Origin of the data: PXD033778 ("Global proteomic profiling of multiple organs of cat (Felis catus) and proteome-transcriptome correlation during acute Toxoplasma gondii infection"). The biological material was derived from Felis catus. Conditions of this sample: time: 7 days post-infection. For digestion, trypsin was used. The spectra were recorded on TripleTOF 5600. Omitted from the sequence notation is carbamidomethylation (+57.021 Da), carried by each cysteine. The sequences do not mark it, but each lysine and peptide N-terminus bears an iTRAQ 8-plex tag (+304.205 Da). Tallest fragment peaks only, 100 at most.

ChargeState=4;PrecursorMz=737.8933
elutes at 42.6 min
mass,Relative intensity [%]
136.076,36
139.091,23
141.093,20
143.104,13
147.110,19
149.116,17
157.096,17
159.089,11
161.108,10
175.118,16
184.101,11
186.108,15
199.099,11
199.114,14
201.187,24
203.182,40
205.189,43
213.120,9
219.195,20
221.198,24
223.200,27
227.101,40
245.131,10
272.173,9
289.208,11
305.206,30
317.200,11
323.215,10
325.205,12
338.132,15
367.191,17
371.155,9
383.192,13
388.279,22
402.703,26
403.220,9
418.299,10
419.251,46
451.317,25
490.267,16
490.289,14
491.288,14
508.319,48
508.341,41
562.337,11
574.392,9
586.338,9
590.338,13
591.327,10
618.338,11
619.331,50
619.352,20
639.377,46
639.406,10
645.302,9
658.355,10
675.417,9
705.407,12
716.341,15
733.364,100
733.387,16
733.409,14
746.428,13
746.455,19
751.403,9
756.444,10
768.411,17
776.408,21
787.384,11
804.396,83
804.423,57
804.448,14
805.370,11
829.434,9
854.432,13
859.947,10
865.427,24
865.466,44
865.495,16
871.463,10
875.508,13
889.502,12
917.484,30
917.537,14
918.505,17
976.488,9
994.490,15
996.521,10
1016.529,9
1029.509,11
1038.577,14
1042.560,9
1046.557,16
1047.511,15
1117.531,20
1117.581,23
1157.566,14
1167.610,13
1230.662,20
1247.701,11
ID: NAENAIEALKEYEPEMGK (0.99)
Modified residues: only the fixed ones | Share of listed intensity explained: 32% | Neutral mass: 2947.544 Da | Residues the ladder does not order: K10-E11, Y12-E13
Fragment assignments:
Y immonium 136.076
b1 419.251
y1 451.317
b2 490.289
y2 508.341
a3 591.327
b3 619.331
y3 639.377
b4-NH3 716.341
b4 733.387
precursor-H2O^4 733.409
y4-NH3 751.403
y4 768.411
b5-NH3 787.384
b5 804.423
y9^2 859.947
y5 865.466
a6 889.502
b6 917.484
y6-H2O 976.488
y12^2 1016.529
b7-NH3 1029.509
b13^2 1042.560
b7 1046.557
b8 1117.581
y7 1157.566
b9 1230.662